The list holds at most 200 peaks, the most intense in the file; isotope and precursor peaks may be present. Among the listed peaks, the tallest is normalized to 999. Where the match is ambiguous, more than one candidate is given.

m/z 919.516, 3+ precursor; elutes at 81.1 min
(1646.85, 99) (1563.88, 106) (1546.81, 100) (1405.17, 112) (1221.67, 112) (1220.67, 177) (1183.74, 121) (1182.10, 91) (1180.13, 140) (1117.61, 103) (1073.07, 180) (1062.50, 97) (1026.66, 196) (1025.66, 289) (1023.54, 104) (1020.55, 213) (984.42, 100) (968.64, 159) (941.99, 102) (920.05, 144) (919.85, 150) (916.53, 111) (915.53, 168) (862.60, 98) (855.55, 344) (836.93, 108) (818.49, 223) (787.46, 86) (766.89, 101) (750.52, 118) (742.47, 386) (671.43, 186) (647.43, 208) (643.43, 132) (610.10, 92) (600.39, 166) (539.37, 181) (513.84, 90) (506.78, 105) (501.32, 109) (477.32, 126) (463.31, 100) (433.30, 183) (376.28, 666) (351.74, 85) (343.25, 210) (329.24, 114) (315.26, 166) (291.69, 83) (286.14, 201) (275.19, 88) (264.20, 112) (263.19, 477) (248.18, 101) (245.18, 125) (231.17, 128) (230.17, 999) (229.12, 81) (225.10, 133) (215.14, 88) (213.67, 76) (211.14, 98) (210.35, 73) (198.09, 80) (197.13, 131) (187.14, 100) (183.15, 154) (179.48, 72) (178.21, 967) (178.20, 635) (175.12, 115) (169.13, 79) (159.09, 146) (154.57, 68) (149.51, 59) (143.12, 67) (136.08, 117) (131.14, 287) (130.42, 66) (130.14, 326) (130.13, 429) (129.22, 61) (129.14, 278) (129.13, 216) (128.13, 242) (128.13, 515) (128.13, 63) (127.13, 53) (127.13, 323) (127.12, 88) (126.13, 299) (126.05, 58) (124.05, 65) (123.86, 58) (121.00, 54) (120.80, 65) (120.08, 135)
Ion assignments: 126.13 reporter | 127.12 reporter | 127.13 reporter | 127.13 reporter | 128.13 reporter | 128.13 reporter | 128.13 reporter | 129.13 reporter | 129.14 reporter | 130.13 reporter | 130.14 reporter | 131.14 reporter | 159.09 Imm-W | 230.17 tag ion | 231.17 tag ion isotope | 376.28 y1 | 477.32 y2 | 501.32 b3 | 600.39 b4 | 643.43 a5 | 647.43 y4 | 671.43 b5 | 742.47 b6 | 818.49 y6 | 855.55 b7 | 968.64 b8 | 1020.55 y8 | 1025.66 b9 | 1026.66 b9 isotope | 1220.67 y10 | 1221.67 y10 isotope
Possible sequences:
1. (tmt)-GTIVAALLGWTSHSISDGNGLTK(tmt) (confidence 99%)
Cleavages seen: 13 of 22
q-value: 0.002
Protein match: Prostaglandin reductase 1 (Ptgr1, Q91YR9)
Species: Mus musculus
Precursor neutral mass: 2755.526 Da
Order not fixed by the main ion series: G1-I3, W10-H13, S14-I15, S16-D17, G18-N19, G20-L21

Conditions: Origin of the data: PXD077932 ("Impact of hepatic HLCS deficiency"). Sampled organism(s): Mus musculus. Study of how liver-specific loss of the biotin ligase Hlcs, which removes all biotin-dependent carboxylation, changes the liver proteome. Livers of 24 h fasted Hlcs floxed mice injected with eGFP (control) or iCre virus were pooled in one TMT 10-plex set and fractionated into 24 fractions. Conditions of this sample: run type: fraction series; material: liver; genotype: Hlcs floxed; time: 24 h fasted; tmt mix: eGFP-injected control and iCre-injected Hlcs liver knockout; fraction: 23. Proteins were cut into peptides with trypsin. The peptide ions were fragmented by HCD; the mass spectrometer was Orbitrap Fusion Lumos.